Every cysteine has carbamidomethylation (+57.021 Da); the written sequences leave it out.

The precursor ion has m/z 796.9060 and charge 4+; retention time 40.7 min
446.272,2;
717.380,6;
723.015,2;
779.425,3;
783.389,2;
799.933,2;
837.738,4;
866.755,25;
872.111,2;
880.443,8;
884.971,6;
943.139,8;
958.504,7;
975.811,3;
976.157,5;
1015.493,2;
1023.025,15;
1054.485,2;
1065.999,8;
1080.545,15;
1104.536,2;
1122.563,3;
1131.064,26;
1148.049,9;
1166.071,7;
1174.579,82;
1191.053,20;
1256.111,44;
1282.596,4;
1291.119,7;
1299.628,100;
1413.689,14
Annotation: 717.380 = y7, 783.389 = y21^3, 837.738 = y22^3, 866.755 = y23^3, 880.443 = y8, 884.971 = y16^2, 958.504 = y17^2, 1023.025 = y18^2, 1080.545 = y19^2, 1131.064 = y20^2, 1166.071 = y21-NH3^2, 1174.579 = y21^2, 1256.111 = y22^2, 1291.119 = y23-NH3^2, 1299.628 = y23^2
Putative peptide: IFVGGISYSTDEFGLREAFSKYGEVVDAK
Estimated confidence: 0.90
Modified residues: none | Matched intensity: 79% | Bond coverage: 10 of 28 | Observed mass: 3183.595 Da | Order taken from the database: I1-I6, G14-K21, G23-K29

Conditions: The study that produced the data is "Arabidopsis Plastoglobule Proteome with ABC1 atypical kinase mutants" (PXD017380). The sample material stems from Arabidopsis thaliana. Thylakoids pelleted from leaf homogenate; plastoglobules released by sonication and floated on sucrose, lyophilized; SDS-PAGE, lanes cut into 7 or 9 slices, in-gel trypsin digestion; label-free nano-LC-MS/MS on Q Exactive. Experimental condition: strain: Col-0; time: 2.5 weeks growth; medium: soil, 16 hour photoperiod. Protein cleavage by trypsin. Instrument used: Q Exactive.